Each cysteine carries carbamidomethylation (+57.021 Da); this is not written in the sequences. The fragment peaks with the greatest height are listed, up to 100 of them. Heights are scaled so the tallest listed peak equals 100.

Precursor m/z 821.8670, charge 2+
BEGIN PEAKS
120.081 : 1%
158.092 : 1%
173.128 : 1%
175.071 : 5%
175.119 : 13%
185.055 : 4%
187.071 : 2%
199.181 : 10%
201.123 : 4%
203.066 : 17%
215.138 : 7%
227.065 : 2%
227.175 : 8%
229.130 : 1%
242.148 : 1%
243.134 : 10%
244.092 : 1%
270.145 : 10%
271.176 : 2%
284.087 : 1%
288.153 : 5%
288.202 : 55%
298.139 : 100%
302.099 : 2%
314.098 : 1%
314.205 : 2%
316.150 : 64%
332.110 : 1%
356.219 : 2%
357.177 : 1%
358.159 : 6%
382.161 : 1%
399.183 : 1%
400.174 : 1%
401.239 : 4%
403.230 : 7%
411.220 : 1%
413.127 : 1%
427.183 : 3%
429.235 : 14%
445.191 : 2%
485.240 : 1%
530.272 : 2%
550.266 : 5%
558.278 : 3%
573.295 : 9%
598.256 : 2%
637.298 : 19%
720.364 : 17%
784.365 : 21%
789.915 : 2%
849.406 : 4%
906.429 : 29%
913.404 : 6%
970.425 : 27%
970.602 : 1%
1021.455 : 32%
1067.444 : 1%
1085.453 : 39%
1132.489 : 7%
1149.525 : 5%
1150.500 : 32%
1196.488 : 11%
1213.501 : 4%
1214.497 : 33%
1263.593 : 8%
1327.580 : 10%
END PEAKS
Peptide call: DSLLQ[Deamidated]DGEFSM[Oxidation]DLR
Certainty: 0.99
Mods: deamidation on Q5 and oxidation on M11 | Monoisotopic mass: 1641.7192 Da | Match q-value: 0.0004 | Source protein: Profilin-1 (PFN1, P07737) | Position in protein: 76-89
Labelled peaks: b3-H2O+ = 298.139, b3+ = 316.150, y2+ = 288.202, y9+ = 1085.453, y10+ = 1214.497, y9-CH4SO+ = 1021.455, y10-CH4SO+ = 1150.500, y8-CH4SO+ = 906.429, y8+ = 970.425, y6+ = 784.365, y5+ = 637.298, y6-CH4SO+ = 720.364, b2+ = 203.066, b4+ = 429.235, y1+ = 175.119, y10-H2O+ = 1196.488, int. LQ[Deamidated] = 243.134, int. LL-CO = 199.181, y11+ = 1327.580, y5-CH4SO+ = 573.295, int. LL = 227.175, y3+ = 403.230, int. LQ[Deamidated]-CO = 215.138, y7+ = 913.404, int. LQ[Deamidated]D = 358.159, a2+ = 175.071, a3+ = 288.153, y4+ = 550.266, y7-CH4SO+ = 849.406, b2-H2O+ = 185.055, a4+ = 401.239, int. SL = 201.123, b5+ = 558.278, int. Q[Deamidated]DG = 302.099, int. SLL = 314.205, int. LLQ[Deamidated] = 356.219, int. GE = 187.071, y2-NH3+ = 271.176, y9-H2O+ = 1067.444, int. SL-CO = 173.128, b4-H2O+ = 411.220, y1-NH3+ = 158.092, immonium F = 120.081

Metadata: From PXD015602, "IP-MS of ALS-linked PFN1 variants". In terms of species, the sample is from Homo sapiens. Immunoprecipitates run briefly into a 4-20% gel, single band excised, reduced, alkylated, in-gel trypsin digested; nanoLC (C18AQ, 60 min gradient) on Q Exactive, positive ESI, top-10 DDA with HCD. Cleaved with trypsin. Spectra were acquired by HCD fragmentation; the instrument was Q Exactive.